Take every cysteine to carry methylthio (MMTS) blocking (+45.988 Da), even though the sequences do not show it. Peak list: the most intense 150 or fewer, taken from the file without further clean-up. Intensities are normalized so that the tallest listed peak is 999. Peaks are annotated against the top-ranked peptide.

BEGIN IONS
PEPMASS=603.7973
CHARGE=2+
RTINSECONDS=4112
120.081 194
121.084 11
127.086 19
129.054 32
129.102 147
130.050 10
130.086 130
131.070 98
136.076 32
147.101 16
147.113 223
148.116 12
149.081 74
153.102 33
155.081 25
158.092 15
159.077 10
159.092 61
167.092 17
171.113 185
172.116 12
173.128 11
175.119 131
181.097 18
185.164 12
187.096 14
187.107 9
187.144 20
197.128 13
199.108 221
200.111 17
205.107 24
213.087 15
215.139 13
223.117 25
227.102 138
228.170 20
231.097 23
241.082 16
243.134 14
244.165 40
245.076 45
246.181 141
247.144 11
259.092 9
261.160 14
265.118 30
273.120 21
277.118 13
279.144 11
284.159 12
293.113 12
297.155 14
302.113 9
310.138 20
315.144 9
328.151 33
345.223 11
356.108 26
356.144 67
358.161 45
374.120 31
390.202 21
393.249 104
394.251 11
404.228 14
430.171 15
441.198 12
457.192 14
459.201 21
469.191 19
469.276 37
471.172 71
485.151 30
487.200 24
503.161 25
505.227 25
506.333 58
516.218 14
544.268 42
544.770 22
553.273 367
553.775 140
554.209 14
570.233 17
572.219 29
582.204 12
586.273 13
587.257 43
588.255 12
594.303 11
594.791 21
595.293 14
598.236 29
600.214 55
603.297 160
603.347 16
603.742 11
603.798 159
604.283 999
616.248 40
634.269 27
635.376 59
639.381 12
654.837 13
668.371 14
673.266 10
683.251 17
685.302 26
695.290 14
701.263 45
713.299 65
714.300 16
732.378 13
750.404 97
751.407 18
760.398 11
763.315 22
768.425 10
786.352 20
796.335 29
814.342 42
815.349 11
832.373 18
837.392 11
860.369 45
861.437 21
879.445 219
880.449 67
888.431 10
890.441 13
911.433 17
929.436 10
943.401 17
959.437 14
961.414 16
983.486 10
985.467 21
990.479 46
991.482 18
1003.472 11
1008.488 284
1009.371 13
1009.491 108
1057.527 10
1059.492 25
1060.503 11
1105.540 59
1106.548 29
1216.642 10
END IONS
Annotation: 120.081 (Imm-F), 121.084 (Imm-F isotope), 129.102 (y1-H2O), 130.086 (y1-NH3), 147.113 (y1), 148.116 (y1 isotope), 171.113 (a2), 172.116 (a2 isotope), 181.097 (b2-H2O), 199.108 (b2), 200.111 (b2 isotope), 215.139 (int. EL-CO), 227.102 (int. PE), 228.170 (y2-H2O), 231.097 (int. EE-CO), 241.082 (int. EE-H2O), 243.134 (int. EL), 245.076 (int. ED), 246.181 (y2), 247.144 (int. FV), 259.092 (int. EE), 261.160 (int. LF), 310.138 (b3-H2O), 328.151 (b3), 356.108 (int. EED-H2O), 356.144 (int. PEE), 358.161 (int. DEL), 374.120 (int. EED), 390.202 (int. ELF), 393.249 (y3), 394.251 (y3 isotope), 457.192 (b4), 471.172 (int. PEED), 487.200 (int. EDEL), 503.161 (int. EEDE), 505.227 (int. DELF), 506.333 (y4), 544.268 (y9-H2O 2+), 544.770 (y9-H2O 2+ isotope), 553.273 (y9 2+), 553.775 (y9 2+ isotope), 554.209 (b5-H2O), 572.219 (b5), 594.791 (precursor-H2O 2+), 595.293 (precursor-H2O 2+ isotope), 600.214 (int. PEEDE), 603.798 (precursor 2+), 635.376 (y5), 673.266 (a6), 683.251 (b6-H2O), 701.263 (b6), 713.299 (int. PEEDEL), 714.300 (int. PEEDEL isotope), 750.404 (y6), 751.407 (y6 isotope), 786.352 (a7), 796.335 (b7-H2O), 814.342 (b7), 815.349 (b7 isotope), 861.437 (y7-H2O), 879.445 (y7), 880.449 (y7 isotope), 943.401 (b8-H2O), 961.414 (b8), 990.479 (y8-H2O), 991.482 (y8-H2O isotope), 1008.488 (y8), 1009.491 (y8 isotope), 1105.540 (y9), 1106.548 (y9 isotope)
What it could be: {"TPEEDELFVK": 0.99}
Calculated mass: 1205.5816 Da | Precursor mass error: -1.3 ppm | Intensity explained: 61% | Bond coverage: 9 of 9 | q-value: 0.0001

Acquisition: The biological material was derived from Marchantia polymorpha. Digested with trypsin. Spectra from Orbitrap Exploris 480, fragmentation method HCD.